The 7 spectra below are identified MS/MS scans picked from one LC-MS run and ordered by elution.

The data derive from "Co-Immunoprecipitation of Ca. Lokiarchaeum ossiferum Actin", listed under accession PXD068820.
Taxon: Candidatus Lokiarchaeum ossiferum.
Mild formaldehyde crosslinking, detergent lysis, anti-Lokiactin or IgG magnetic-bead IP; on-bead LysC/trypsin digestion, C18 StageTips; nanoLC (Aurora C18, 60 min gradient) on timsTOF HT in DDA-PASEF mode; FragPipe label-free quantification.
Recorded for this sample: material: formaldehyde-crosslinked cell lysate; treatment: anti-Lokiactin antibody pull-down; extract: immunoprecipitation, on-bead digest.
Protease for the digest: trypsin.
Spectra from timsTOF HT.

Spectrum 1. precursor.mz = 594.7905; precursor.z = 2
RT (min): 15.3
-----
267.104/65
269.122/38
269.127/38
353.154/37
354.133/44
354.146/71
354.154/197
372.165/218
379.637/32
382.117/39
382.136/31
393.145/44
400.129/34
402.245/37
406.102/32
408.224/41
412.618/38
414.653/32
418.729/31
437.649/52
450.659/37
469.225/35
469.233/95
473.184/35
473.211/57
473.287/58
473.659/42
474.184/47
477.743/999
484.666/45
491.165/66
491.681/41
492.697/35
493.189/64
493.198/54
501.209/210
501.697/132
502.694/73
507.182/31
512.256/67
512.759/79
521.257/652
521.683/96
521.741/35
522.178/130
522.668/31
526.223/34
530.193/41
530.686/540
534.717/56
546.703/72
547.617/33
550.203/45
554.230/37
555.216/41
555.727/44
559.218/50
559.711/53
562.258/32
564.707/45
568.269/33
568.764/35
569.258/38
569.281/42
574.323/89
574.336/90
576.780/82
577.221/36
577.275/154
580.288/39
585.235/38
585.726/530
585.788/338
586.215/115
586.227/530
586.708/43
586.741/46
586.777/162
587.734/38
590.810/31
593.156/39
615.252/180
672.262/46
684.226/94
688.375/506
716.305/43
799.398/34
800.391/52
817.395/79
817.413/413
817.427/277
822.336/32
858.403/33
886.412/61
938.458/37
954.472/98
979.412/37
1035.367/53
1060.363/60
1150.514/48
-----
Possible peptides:
- FSHENTAVQR, probability 99%
Mods: none | Calculated monoisotopic mass: 1187.5683 Da | Explained intensity: 43%
Ion assignments:
m/z 354.154: b3-H2O
m/z 372.165: b3
m/z 402.245: y3
m/z 469.225: y8-NH3^2
m/z 473.211: a4
m/z 473.287: y4
m/z 477.743: y8^2
m/z 501.209: b4
m/z 512.256: y9-H2O^2
m/z 512.759: y9-H2O^2 13C
m/z 521.257: y9^2
m/z 574.336: y5
m/z 585.788: precursor-H2O^2
m/z 615.252: b5
m/z 688.375: y6
m/z 716.305: b6
m/z 799.398: y7-H2O
m/z 800.391: y7-NH3
m/z 817.413: y7
m/z 886.412: b8
m/z 954.472: y8

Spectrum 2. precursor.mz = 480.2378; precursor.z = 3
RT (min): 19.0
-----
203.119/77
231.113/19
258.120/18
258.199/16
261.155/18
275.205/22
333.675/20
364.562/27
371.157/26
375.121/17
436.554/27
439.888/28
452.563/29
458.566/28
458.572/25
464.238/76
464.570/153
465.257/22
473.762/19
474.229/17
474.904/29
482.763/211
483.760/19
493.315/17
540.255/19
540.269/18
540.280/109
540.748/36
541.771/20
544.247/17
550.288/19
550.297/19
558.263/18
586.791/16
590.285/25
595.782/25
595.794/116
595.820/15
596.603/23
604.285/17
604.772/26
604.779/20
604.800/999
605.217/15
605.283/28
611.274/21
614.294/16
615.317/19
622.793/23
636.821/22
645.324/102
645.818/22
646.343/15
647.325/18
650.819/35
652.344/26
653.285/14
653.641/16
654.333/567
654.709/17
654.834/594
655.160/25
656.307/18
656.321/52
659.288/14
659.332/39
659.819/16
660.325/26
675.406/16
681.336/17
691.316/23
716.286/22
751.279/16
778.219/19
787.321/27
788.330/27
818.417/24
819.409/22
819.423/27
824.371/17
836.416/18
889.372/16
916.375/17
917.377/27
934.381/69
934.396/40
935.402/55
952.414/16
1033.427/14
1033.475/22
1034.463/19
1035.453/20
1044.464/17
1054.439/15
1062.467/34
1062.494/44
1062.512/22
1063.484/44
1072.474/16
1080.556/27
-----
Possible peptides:
- MVEDEREGAFKK, probability 99%
Mods: none | Calculated monoisotopic mass: 1437.6922 Da | Explained intensity: 58%
Ion assignments:
m/z 203.119: a2
m/z 231.113: b2
m/z 275.205: y2
m/z 473.762: y8-H2O^2
m/z 474.229: precursor-H2O^3
m/z 482.763: y8^2
m/z 493.315: y4
m/z 540.280: y9^2
m/z 595.794: y10-H2O^2
m/z 604.800: y10^2
m/z 645.324: y11-H2O^2
m/z 645.818: y11-NH3^2
m/z 654.333: y11^2
m/z 654.834: y11^2 13C
m/z 889.372: b7
m/z 1062.512: y9-NH3

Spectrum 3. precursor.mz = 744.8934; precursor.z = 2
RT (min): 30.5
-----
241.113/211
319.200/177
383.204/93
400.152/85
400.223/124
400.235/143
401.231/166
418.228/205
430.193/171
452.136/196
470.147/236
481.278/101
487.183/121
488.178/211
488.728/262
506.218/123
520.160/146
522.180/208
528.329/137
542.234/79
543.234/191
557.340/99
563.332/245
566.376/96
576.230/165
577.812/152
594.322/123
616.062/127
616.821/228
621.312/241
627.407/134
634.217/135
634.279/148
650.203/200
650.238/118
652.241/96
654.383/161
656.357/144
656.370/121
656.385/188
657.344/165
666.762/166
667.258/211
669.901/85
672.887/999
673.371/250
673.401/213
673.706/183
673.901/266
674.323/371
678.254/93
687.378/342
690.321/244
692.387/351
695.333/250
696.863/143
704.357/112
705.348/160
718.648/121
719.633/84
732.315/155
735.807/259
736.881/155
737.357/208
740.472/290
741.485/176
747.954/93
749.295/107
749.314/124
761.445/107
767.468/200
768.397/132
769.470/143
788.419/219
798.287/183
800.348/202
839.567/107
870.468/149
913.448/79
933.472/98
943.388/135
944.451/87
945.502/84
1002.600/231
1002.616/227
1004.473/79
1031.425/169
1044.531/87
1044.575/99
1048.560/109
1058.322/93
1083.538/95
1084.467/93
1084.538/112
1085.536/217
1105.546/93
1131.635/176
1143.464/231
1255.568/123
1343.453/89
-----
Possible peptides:
- DNQEYVLVKPQR, probability 90%
Mods: none | Calculated monoisotopic mass: 1487.7732 Da | Explained intensity: 13%
Ion assignments:
m/z 383.204: y3-NH3
m/z 400.235: y3
m/z 470.147: b4-NH3
m/z 487.183: b4
m/z 528.329: y4
m/z 627.407: y5
m/z 650.238: b5
m/z 687.378: y11^2
m/z 740.472: y6
m/z 749.314: b6
m/z 944.451: b8-NH3
m/z 1002.616: y8
m/z 1131.635: y9

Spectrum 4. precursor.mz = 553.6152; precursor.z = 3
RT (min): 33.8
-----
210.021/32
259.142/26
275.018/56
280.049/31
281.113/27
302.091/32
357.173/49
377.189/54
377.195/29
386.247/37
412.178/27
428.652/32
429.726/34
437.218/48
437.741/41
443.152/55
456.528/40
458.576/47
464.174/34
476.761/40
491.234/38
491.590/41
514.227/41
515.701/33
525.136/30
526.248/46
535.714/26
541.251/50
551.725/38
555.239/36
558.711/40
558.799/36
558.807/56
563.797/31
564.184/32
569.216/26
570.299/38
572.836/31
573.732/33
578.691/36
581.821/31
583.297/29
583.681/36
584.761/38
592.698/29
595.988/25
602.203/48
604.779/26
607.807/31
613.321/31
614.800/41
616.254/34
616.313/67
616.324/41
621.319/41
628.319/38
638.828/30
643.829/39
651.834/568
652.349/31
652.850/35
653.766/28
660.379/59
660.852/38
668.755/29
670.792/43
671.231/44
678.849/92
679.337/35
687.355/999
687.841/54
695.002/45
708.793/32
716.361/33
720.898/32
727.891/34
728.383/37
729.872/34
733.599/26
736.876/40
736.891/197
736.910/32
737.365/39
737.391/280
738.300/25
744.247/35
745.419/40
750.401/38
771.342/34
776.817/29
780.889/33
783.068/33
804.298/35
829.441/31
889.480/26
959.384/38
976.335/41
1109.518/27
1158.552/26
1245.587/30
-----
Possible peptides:
- DAVAADELNRINETK, probability 90%
Mods: none | Calculated monoisotopic mass: 1657.8271 Da | Explained intensity: 44%
Ion assignments:
m/z 357.173: b4
m/z 437.741: y7^2
m/z 558.807: y9^2
m/z 607.807: y10-NH3^2
m/z 616.313: y10^2
m/z 651.834: y11^2
m/z 678.849: y12-NH3^2
m/z 687.355: y12^2
m/z 727.891: y13-H2O^2
m/z 728.383: y13-NH3^2
m/z 736.891: y13^2
m/z 737.391: y13^2 13C

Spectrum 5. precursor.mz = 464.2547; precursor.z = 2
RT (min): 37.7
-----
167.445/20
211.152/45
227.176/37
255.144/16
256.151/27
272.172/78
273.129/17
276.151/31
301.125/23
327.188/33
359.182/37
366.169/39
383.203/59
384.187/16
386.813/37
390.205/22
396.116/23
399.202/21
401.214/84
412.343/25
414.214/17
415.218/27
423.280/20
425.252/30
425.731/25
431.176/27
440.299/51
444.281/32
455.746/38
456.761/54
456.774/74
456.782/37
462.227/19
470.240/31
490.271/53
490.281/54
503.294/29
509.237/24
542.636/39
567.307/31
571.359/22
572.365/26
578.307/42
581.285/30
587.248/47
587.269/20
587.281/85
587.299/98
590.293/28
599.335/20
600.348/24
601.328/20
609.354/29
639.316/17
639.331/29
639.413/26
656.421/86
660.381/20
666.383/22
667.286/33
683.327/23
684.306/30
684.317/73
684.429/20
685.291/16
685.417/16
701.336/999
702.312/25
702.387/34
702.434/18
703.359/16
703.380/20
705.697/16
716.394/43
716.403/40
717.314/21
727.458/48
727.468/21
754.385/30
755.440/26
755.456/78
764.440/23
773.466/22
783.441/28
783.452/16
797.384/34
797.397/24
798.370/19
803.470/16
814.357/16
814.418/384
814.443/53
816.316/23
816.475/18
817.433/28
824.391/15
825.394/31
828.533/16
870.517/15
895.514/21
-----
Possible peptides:
- ILNWEPR, probability 99%
Mods: none | Calculated monoisotopic mass: 926.4974 Da | Explained intensity: 43%
Ion assignments:
m/z 227.176: b2
m/z 255.144: y2-NH3
m/z 272.172: y2
m/z 383.203: y3-H2O
m/z 384.187: y3-NH3
m/z 399.202: y6-NH3^2
m/z 401.214: y3
m/z 414.214: LNW internal
m/z 455.746: precursor-NH3^2
m/z 587.299: y4
m/z 639.316: b5-NH3
m/z 683.327: y5-H2O
m/z 684.306: y5-NH3
m/z 701.336: y5
m/z 797.397: y6-NH3
m/z 814.418: y6

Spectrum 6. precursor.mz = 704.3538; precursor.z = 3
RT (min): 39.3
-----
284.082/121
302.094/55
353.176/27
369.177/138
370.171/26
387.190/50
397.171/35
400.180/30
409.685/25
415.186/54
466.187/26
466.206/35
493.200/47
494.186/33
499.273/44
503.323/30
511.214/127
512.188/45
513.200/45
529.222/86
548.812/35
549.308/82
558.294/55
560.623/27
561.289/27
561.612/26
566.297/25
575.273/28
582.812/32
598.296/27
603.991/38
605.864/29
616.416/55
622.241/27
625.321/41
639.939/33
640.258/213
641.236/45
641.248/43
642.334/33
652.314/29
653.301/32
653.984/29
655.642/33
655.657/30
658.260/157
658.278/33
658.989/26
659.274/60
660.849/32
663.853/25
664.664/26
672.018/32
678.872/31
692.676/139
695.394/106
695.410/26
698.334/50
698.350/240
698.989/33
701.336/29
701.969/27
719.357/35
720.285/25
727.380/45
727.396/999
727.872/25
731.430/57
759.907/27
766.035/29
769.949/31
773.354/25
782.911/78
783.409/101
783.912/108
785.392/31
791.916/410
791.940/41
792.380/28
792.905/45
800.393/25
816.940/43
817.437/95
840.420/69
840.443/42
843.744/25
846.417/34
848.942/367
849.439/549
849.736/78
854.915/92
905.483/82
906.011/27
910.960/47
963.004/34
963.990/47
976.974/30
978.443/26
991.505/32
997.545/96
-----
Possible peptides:
- EGDLNEPM[Oxidation]LVEHDLSIRK, probability 99%
Mods: oxidation on M8 | Calculated monoisotopic mass: 2110.0365 Da | Explained intensity: 64%
Ion assignments:
m/z 284.082: b3-H2O
m/z 302.094: b3
m/z 387.190: a4
m/z 397.171: b4-H2O
m/z 400.180: GDLN internal
m/z 415.186: b4
m/z 499.273: y8^2
m/z 503.323: y4
m/z 511.214: b5-H2O
m/z 529.222: b5
m/z 548.812: y9^2
m/z 603.991: y15^3
m/z 616.416: y5
m/z 640.258: b6-H2O
m/z 641.236: b6-NH3
m/z 642.334: y16^3
m/z 658.260: b6
m/z 678.872: y11^2
m/z 695.394: y12-CH4SO^2
m/z 698.350: precursor-H2O^3
m/z 727.396: y12^2
m/z 731.430: y6
m/z 782.911: y13-H2O^2
m/z 783.409: y13-NH3^2
m/z 783.912: y13-NH3^2 13C
m/z 791.916: y13^2
m/z 816.940: y14-CH4SO^2
m/z 840.420: y14-NH3^2
m/z 848.942: y14^2
m/z 849.439: y14^2 13C
m/z 905.483: y15^2
m/z 963.004: y16^2
m/z 991.505: y17^2
m/z 997.545: y8

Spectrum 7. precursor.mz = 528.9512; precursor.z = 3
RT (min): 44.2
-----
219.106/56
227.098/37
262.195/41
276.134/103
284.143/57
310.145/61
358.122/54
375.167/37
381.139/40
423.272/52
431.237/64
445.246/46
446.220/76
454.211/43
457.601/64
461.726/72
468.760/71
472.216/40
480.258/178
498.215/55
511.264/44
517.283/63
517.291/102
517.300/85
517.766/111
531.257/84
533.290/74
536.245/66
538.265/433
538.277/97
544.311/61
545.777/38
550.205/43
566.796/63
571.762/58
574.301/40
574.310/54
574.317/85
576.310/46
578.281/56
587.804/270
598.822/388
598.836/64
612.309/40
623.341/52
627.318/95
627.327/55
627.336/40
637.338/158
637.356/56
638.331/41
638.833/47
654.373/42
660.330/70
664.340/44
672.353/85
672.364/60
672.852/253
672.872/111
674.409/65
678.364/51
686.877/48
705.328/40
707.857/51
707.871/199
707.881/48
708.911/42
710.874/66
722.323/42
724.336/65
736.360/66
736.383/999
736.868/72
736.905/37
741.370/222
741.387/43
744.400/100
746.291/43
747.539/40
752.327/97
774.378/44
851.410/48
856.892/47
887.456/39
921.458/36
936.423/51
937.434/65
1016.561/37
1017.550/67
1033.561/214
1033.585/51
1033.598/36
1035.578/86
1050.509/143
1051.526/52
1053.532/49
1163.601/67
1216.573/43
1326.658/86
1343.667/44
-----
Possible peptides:
- LGAFYPDREIYLK, probability 99%
Mods: none | Calculated monoisotopic mass: 1583.8348 Da | Explained intensity: 25%
Ion assignments:
m/z 276.134: GAF internal
m/z 468.760: y7^2
m/z 517.291: y8^2
m/z 598.822: y9^2
m/z 672.353: y10^2
m/z 707.871: y11^2
m/z 736.383: y12^2
m/z 774.378: PDREIY internal
m/z 1033.561: y8
Another precursor seems to contribute: LAAERHPNADVVVNFASFR (4+, m/z 529.03): y4 480.258, y5 627.327, b6 678.364, y6 741.370